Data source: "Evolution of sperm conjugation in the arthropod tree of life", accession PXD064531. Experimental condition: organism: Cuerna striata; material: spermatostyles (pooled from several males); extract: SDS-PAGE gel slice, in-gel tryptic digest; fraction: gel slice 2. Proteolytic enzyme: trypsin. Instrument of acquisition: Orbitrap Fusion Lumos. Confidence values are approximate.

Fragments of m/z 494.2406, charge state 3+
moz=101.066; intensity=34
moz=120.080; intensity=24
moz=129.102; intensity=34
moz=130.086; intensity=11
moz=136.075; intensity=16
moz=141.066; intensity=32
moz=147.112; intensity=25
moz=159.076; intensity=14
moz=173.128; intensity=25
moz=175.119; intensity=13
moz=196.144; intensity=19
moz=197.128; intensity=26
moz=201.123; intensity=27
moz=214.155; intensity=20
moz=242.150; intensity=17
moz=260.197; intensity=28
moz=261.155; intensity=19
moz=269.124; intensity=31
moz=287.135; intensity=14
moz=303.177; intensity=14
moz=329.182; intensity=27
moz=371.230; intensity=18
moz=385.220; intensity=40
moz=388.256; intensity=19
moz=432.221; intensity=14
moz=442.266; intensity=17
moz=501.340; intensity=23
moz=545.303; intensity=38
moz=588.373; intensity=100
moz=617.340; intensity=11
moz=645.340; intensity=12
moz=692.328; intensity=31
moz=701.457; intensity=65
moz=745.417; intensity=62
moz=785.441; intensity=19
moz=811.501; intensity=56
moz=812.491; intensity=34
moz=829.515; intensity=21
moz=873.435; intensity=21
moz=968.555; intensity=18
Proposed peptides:
  DRLPYSGPEDGFK, good, 90%
Mods: none
Calculated monoisotopic mass: 1479.6994 Da
Error: +0.4 ppm
Intensity explained: 19%
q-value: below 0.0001
Assignments: 120.080 Imm-F, 129.102 y1-H2O, 130.086 y1-NH3, 136.075 Imm-Y, 147.112 y1, 385.220 b3, 617.340 a5, 645.340 b5, 692.328 y6
Probable co-eluting peptide: QLSILEQR/2 at m/z 493.79, with 175.119 y1, 242.150 b2, 303.177 y2, 329.182 b3, 432.221 y3, 442.266 b4, 545.303 y4, 745.417 y6